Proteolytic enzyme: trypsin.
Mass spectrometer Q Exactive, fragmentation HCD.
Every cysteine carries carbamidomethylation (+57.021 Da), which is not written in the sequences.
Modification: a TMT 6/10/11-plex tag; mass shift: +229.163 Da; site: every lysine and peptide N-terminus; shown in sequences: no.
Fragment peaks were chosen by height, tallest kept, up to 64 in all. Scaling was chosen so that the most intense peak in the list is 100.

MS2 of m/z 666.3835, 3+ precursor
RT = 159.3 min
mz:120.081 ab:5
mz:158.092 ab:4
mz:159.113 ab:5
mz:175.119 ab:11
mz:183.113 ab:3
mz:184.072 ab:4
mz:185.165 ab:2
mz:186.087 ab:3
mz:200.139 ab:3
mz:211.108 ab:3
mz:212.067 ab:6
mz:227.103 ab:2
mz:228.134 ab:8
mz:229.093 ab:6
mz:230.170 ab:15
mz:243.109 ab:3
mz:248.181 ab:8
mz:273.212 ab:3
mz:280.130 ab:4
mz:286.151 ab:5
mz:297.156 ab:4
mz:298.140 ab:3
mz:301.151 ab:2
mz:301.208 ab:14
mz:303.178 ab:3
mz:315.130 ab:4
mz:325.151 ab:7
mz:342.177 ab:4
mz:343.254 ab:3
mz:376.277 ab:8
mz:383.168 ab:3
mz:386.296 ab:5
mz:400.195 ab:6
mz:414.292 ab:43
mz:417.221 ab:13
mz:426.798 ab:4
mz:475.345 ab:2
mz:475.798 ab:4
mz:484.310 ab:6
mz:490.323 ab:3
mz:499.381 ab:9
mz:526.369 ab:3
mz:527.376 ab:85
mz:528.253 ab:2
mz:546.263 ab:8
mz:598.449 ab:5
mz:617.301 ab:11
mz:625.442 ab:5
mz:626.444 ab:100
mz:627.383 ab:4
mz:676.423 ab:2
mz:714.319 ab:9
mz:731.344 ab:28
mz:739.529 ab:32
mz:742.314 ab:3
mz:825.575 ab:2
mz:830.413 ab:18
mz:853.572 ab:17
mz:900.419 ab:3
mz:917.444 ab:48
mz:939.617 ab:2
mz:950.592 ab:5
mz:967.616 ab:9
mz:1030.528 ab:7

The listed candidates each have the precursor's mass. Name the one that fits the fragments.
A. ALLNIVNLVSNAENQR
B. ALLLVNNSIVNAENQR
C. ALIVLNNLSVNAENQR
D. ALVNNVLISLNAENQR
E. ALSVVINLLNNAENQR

C = ALIVLNNLSVNAENQR.

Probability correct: 99%
What each peak is: 158.092 y1-NH3 | 175.119 y1 | 186.087 internal-NA | 200.139 internal-LN-CO | 228.134 internal-LN | 229.093 internal-NN | 230.170 cleaved tag | 243.109 internal-NQ | 273.212 a1 | 286.151 y2-NH3 | 301.151 internal-SVN | 301.208 b1 | 303.178 y2 | 315.130 internal-NAE | 342.177 internal-LNN | 386.296 a2 | 400.195 y3-NH3 | 414.292 b2 | 417.221 y3 | 499.381 a3 | 527.376 b3 | 528.253 y4-H2O | 546.263 y4 | 598.449 a4 | 617.301 y5 | 626.444 b4 | 714.319 y6-NH3 | 731.344 y6 | 739.529 b5 | 825.575 a6 | 830.413 y7 | 853.572 b6 | 900.419 y8-NH3 | 917.444 y8 | 939.617 a7 | 950.592 b7-NH3 | 967.616 b7 | 1030.528 y9